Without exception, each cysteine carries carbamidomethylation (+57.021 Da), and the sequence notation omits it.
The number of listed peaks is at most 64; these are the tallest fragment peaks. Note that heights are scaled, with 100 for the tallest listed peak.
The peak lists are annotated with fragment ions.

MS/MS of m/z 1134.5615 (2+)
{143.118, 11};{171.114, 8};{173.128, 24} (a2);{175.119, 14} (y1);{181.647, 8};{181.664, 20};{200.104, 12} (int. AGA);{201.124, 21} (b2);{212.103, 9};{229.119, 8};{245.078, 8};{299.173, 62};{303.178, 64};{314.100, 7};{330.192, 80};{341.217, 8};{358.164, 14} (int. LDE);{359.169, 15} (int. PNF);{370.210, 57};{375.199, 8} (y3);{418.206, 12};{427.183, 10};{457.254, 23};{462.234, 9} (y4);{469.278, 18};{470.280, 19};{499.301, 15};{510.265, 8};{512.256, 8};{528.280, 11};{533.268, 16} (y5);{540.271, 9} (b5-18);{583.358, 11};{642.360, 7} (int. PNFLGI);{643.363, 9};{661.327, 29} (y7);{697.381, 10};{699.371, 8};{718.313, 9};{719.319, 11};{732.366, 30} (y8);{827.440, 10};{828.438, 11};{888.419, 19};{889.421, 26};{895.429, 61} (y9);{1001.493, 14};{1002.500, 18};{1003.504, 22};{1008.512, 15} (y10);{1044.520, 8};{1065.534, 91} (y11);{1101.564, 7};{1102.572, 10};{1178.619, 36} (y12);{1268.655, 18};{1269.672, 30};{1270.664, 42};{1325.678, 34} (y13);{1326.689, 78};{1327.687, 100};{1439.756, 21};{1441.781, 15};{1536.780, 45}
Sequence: SLLDESSPNFLGIYAGAASAER
Match probability: 0.99
Mods: none | Theoretical neutral mass: 2267.1070 Da | Precursor mass error: +0.6 ppm | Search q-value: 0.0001 | Taxon: Mycobacterium tuberculosis | Measured neutral mass: 2267.108 Da | Order not shown by the fragments: S1-L2, L3-N9, G16-A17, A20-E21

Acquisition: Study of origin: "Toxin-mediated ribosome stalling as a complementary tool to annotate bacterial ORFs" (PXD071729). The sample originates from Mycobacterium tuberculosis H37Rv. Protease: trypsin. Recorded on Orbitrap Eclipse.